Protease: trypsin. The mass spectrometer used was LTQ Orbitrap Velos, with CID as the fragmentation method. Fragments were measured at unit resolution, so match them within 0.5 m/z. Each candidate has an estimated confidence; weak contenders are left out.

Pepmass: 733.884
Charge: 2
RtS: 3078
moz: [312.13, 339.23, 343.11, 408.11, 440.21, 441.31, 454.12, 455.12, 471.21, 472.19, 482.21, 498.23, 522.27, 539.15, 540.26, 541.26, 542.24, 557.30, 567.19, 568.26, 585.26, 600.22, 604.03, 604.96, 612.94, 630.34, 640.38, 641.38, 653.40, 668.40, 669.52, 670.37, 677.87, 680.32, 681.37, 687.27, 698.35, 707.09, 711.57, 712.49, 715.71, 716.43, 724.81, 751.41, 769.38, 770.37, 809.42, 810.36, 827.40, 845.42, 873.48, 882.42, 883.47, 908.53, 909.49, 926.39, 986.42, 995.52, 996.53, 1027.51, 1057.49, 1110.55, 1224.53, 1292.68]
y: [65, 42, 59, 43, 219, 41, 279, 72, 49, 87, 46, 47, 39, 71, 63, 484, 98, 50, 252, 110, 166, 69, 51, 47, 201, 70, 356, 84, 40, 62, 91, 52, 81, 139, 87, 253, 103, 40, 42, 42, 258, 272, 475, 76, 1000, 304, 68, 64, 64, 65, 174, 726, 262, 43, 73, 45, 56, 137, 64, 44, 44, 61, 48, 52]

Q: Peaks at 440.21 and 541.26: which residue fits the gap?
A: It works out to 101.05, which fits threonine (T) (residue mass 101.05).

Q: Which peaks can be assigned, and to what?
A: y7 (769.38), y8 (882.42), y5 (541.26), prec-18(2+) (724.81), y6 (640.38), y7 isotope (770.37), b4-18 (454.12), y8 isotope (883.47), b5-18 (567.19), y4 (440.21), y11(2+) (612.94), b5 (585.26), b6-18 (680.32), y9 (995.52), b6 (698.35), y5 isotope (542.24), y12(2+) (669.52), b4 (472.19), y6 isotope (641.38), y7-18 (751.41), b8-17 (909.49), b7-18 (809.42), y2 (312.13), y9 isotope (996.53), b7 (827.40), y10 (1110.55), b12 (1292.68), a5 (557.30), y11 (1224.53), y9(2+) (498.23), b8 (926.39), b9 (1027.51), b8-18 (908.53), b3-18 (339.23), y4 isotope (441.31)

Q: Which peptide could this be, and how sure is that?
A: {"ELNDLIEVTGAHR": "99%"}

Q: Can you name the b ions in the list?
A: b4, b5, b6, b7, b8, b9 and b12.

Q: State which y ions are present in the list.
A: y2, y4, y5, y6, y7, y8, y9, y10, y11 and y12.